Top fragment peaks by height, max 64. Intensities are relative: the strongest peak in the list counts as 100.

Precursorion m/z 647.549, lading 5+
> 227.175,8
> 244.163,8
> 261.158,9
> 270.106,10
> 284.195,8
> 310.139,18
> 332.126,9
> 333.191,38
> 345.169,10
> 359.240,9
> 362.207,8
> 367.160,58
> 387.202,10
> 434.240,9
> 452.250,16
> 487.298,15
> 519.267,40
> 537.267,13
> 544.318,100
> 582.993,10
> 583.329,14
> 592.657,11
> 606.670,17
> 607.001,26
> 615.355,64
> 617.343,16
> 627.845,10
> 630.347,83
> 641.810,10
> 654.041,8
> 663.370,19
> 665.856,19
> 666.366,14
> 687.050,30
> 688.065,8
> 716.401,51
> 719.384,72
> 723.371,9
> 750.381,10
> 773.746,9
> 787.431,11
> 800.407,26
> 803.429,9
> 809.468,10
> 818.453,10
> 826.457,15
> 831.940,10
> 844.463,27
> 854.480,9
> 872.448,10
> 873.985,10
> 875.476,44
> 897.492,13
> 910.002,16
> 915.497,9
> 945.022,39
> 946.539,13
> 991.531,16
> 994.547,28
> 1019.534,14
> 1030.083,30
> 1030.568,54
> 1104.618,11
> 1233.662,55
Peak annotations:
359.24,y3 +LAR
487.30,y4 +Q
544.32,y5 +G
615.36,y6 +A
716.40,y7 +T
787.43,y8 +A
844.46,y9 +G
915.50,y10 +A
227.18,b2 +IL
284.20,b3 +G
627.85,b13 2+
809.47,b16 2+ +LIH
873.99,b17 2+ +E
582.99,b17 3+
606.67,b18 3+ +A
945.02,b19 2+ +A
630.35,b19 3+
994.55,b20 2+ +V
663.37,b20 3+
1030.08,b21 2+ +A
687.05,b21 3+
773.75,b23 3+ +ME
826.46,y9-H2O
897.49,y10-H2O
332.13,internal-AME
583.33,b17 3+ isotope
607.00,b18 3+ isotope
Possible sequences:
* ILGVHIVGAHAADLIHEAAVAMEAGATAGQLAR, 0.99
Mods: none
Formula: C141H233N43O42S
Calculated monoisotopic mass: 3232.7139 Da
Share of listed intensity explained: 48%
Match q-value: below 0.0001
Protein match: Dihydrolipoyl dehydrogenase (lpd, A0A0K2GBB3)
Organism: Nitrospira moscoviensis
Precursor neutral mass: 3232.709 Da

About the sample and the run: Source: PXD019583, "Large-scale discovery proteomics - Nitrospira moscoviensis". Sample organism: Nitrospira moscoviensis. The sample: run type: fraction series; strain: M-1; genome: NZ_CP011801.1; material: cells; medium: NOB mineral salts medium with nitrite; setting: membrane bioreactor, steady state; extract: soluble protein fraction, high pH reversed-phase fractionated; fraction: high pH fraction 8. Proteins were digested with trypsin. Acquired on Q Exactive.